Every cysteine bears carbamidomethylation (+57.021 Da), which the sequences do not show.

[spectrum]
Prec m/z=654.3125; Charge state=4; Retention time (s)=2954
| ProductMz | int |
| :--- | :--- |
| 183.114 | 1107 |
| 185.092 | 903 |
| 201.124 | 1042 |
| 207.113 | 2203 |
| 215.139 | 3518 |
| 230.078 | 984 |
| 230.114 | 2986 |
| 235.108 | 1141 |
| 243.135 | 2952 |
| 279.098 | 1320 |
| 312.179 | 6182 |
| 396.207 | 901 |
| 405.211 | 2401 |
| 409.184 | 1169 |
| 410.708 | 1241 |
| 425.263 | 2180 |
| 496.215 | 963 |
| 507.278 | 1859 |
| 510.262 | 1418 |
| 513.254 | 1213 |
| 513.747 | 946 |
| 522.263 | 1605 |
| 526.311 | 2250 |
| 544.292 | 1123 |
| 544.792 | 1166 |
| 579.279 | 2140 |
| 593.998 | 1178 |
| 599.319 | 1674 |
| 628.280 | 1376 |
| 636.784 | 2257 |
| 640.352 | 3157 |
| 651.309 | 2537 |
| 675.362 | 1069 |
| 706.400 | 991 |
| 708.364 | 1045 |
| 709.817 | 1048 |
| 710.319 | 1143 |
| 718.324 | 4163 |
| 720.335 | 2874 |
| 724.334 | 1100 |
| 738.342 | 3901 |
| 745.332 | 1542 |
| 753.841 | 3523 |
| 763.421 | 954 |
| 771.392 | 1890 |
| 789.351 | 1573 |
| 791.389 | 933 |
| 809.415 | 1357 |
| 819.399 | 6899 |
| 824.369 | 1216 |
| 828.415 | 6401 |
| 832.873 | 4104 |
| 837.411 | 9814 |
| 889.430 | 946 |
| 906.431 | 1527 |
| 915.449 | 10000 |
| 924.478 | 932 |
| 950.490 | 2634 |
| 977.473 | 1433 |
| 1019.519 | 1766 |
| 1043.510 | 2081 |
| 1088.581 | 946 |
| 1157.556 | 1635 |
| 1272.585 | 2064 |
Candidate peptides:
#1 LEAAHESVISAAYDNQSGMNTIHR, probability 99%
Modified residues: none; Formula: C109H172N34O39S; Intensity explained: 83%; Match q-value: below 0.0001; Taxon: Paracoccus denitrificans; Measured neutral mass: 2613.221 Da
Annotated peaks: y2 (312.179), y3 (425.263), y4 (526.311), y5 (640.352), y6 (771.392), y7 (828.415), y8 (915.449), y9 (1043.510), y10 (1157.556), y10²⁺ (579.279), y11 (1272.585), y11²⁺ (636.784), y12²⁺ (718.324), y13²⁺ (753.841), y14²⁺ (789.351), y15²⁺ (832.873), y16²⁺ (889.430), b2 (243.135), b5 (522.263), b6 (651.309), b7 (738.342), b8 (837.411), b9 (950.490), y9-H2O²⁺ (513.254), y9-NH3²⁺ (513.747), y11-NH3²⁺ (628.280), y12-NH3²⁺ (709.817), y13-NH3²⁺ (745.332), y15-NH3²⁺ (824.369), b7-H2O (720.335), b8-H2O (819.399), b10-H2O (1019.519), b10-H2O²⁺ (510.262), a2 (215.139), a8 (809.415), internal IS-H2O (183.114), internal IS (201.124), internal AY-CO (207.113), internal DN (230.078), internal SAA (230.114), internal AY (235.108), internal YD (279.098), internal EAAH (409.184), y12-NH3²⁺ 13C (710.319)

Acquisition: The sample material stems from Paracoccus denitrificans PD1222. The sample: strain: PD1222; material: cells; time: mid-exponential phase; extract: SDS lysate, tryptic peptides (SP3). Enzyme: trypsin. Run on Q Exactive.